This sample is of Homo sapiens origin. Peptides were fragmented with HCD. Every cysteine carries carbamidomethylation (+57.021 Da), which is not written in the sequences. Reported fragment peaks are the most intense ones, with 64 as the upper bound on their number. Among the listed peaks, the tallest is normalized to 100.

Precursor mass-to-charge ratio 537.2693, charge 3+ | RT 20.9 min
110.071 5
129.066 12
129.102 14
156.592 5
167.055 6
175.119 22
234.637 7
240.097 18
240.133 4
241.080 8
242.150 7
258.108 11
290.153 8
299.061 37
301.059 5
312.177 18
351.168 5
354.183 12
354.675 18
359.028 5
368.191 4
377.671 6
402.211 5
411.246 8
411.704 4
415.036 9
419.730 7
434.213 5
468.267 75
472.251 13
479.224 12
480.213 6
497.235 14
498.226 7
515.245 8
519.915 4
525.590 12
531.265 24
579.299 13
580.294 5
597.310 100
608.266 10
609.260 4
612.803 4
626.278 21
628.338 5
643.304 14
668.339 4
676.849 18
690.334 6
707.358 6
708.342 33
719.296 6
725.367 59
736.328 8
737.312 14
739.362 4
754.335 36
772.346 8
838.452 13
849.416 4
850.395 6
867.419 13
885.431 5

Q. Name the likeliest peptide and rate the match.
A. EQKEEQLQEGVHR
Match confidence: 99%

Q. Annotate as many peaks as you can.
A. y_5 = 597.310 | y_4 = 468.267 | y_6 = 725.367 | b_6-H2O = 754.335 | y_6-NH3 = 708.342 | precursor-H2O^3+ = 531.265 | y_1 = 175.119 | b_5-H2O = 626.278 | y_11^2+ = 676.849 | b_2-H2O = 240.097 | y_2 = 312.177 | y_6-NH3^2+ = 354.675 | b_4-H2O = 497.235 | y_7 = 838.452 | b_7-H2O = 867.419 | y_5-H2O = 579.299 | y_6-H2O^2+ = 354.183 | b_2 = 258.108 | b_6 = 772.346 | y_3 = 411.246 | b_4 = 515.245 | y_5-H2O^2+ = 290.153 | b_2-NH3 = 241.080 | y_4^2+ = 234.637 | int QL = 242.150 | y_7^2+ = 419.730 | y_6-H2O = 707.358 | b_6-H2O^2+ = 377.671 | b_7 = 885.431 | b_7-H2O^2+ = 434.213 | y_2^2+ = 156.592 | imm. H = 110.071 | y_11-NH3^2+ = 668.339 | y_10^2+ = 612.803 | b_3-H2O = 368.191

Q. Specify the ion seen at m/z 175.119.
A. The peak at m/z 175.119 is y_1: the last residue (R), charge 1+.

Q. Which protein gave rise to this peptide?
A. High affinity immunoglobulin gamma Fc receptor I (FCGR1A, P12314), residues 355 to 367 (not unique: other genes encoding it, 1).

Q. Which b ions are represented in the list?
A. b2, b4, b6 and b7.

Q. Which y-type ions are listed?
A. y1, y2, y3, y4, y5, y6, y7, y10 and y11.